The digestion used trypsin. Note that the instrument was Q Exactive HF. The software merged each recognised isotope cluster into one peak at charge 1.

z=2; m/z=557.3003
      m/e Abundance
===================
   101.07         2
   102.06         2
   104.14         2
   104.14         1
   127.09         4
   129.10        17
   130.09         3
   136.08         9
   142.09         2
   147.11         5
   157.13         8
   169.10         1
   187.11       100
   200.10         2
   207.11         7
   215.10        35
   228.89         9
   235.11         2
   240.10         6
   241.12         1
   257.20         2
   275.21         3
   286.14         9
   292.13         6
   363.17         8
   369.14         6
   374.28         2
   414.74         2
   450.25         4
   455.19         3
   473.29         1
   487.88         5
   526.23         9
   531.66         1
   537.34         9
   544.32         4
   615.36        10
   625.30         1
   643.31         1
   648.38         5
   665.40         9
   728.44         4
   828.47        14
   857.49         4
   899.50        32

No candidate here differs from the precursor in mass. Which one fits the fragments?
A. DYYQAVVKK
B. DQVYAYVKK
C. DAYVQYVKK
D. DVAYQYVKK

Selected: D, DVAYQYVKK. In terms of matched b and y ions, the counts are 3 for A, 4 for B, 5 for C and 11 for D.

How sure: near certain
Fragment annotation: {"147.11": "y1", "275.21": "y2", "374.28": "y3", "537.34": "y4", "665.40": "y5", "828.47": "y6", "414.74": "y6²⁺", "899.50": "y7", "450.25": "y7²⁺", "215.10": "b2", "286.14": "b3", "129.10": "y1-H2O", "130.09": "y1-NH3", "257.20": "y2-H2O", "648.38": "y5-NH3", "187.11": "a2", "207.11": "internal AY-CO", "235.11": "internal AY", "292.13": "internal YQ", "363.17": "internal AYQ", "455.19": "internal YQY", "526.23": "internal AYQY", "101.07": "immonium Q", "136.08": "immonium Y"}